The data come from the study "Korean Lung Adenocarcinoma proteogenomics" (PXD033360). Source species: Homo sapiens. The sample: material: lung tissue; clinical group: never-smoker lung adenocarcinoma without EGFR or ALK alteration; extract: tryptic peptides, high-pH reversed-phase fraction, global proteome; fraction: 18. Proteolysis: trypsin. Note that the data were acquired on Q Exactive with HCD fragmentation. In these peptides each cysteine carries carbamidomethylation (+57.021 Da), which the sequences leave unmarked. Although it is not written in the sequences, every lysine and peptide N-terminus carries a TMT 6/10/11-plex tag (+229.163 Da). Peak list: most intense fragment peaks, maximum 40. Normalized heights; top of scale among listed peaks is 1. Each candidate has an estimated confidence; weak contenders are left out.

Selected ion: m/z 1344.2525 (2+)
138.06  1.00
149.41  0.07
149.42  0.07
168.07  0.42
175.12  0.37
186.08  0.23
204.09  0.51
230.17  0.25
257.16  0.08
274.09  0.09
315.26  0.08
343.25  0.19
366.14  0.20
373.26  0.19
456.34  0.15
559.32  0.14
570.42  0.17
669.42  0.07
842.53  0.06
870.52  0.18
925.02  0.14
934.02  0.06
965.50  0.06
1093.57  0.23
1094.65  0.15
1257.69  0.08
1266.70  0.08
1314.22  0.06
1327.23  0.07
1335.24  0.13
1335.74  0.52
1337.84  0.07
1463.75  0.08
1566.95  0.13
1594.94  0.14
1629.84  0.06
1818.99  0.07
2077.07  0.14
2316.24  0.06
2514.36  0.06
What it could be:
1. LLREELQLLQEQGSYVGEVVR - 0.99
Mods: only the fixed ones | Calculated mass: 2686.4857 Da | Explained intensity: 49% | Backbone bonds with an ion: 11 of 20 | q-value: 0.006 | Protein match: 26S proteasome regulatory subunit 8 (PSMC5, P62195) | Species: Homo sapiens | Precursor neutral mass: 2686.490 Da
Fragment annotation: y1 = 175.12, y3 = 373.26, y5 = 559.32, y9 = 965.50, y10 = 1093.57, y13 = 1463.75, b1 = 343.25, b2 = 456.34, b5 = 870.52, b9 = 1337.84, b11 = 1594.94, b14^2 = 934.02, y2-NH3 = 257.16, b7-NH3 = 1094.65, b14-H2O^2 = 925.02, a1 = 315.26, a5 = 842.53, a11 = 1566.95, p-H2O^2 = 1335.24, p-NH3^2 = 1335.74, cleaved tag = 230.17